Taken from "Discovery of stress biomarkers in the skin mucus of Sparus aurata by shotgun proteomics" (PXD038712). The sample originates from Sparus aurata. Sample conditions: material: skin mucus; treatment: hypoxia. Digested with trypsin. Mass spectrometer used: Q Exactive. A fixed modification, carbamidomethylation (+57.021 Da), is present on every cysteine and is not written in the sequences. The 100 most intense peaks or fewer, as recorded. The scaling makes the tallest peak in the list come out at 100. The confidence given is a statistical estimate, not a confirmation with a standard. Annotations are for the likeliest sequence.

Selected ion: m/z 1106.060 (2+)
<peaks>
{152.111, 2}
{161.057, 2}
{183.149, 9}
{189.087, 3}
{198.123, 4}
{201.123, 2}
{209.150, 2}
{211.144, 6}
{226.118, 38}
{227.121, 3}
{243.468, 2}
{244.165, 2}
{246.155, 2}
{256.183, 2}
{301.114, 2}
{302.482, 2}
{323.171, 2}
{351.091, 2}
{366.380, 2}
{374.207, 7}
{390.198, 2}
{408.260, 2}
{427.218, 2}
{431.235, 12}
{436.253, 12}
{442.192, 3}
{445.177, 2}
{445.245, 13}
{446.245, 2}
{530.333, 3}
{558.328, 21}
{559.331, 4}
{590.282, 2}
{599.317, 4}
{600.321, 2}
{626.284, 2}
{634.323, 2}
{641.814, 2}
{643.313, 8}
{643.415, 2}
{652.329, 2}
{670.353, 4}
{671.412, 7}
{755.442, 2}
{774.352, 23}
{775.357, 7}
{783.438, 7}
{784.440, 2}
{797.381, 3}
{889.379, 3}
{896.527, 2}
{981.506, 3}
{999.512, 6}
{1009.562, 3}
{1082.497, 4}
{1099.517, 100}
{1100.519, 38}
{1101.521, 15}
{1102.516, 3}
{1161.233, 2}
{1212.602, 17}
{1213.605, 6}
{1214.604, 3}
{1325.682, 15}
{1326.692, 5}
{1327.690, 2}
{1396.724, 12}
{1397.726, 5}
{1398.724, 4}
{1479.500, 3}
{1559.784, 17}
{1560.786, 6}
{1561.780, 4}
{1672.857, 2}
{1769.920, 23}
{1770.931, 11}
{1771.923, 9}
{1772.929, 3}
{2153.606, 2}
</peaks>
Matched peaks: 183.15 (internal-PI-28) | 189.09 (a2) | 198.12 (internal-PQ-28) | 211.14 (internal-PI) | 226.12 (internal-PQ) | 227.12 (internal-PQ M+1) | 246.16 (y2) | 301.11 (internal-DAN) | 323.17 (internal-PQP) | 374.21 (internal-PIY) | 431.24 (y4) | 436.25 (internal-PQPI) | 442.19 (b4) | 445.25 (internal-PIYA) | 446.25 (internal-PIYA M+1) | 558.33 (internal-PIYAL) | 559.33 (internal-PIYAL M+1) | 599.32 (internal-PQPIY) | 600.32 (internal-PQPIY M+1) | 626.28 (y6-17) | 634.32 (b6-18) | 643.31 (y6) | 652.33 (b6) | 670.35 (internal-PQPIYA) | 671.41 (internal-PIYALI) | 774.35 (y7) | 775.36 (y7 M+1) | 797.38 (b7-18) | 889.38 (y8) | 981.51 (b9-18) | 999.51 (b9) | 1082.50 (y10-17) | 1099.52 (y10) | 1100.52 (y10 M+1) | 1101.52 (y10 M+2) | 1102.52 (y10 M+3) | 1212.60 (y11) | 1213.61 (y11 M+1) | 1214.60 (y11 M+2) | 1325.68 (y12) | 1326.69 (y12 M+1) | 1327.69 (y12 M+2) | 1396.72 (y13) | 1397.73 (y13 M+1) | 1398.72 (y13 M+2) | 1559.78 (y14) | 1560.79 (y14 M+1) | 1561.78 (y14 M+2) | 1672.86 (y15) | 1769.92 (y16) | 1770.93 (y16 M+1) | 1771.92 (y16 M+2) | 1772.93 (y16 M+3)
Ranking:
1) SEPQPIYALIPLDMPDANAR | 99%
Mods: none
Molecular formula: C98H155N25O31S
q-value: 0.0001
Protein match: Complement component C9 (c9, A0A671XHX8)
Species: Sparus aurata
Precursor neutral mass: 2210.105 Da
Order not shown by the fragments: S1-Q4, P11-L12, P15-D16, A17-N18, A19-R20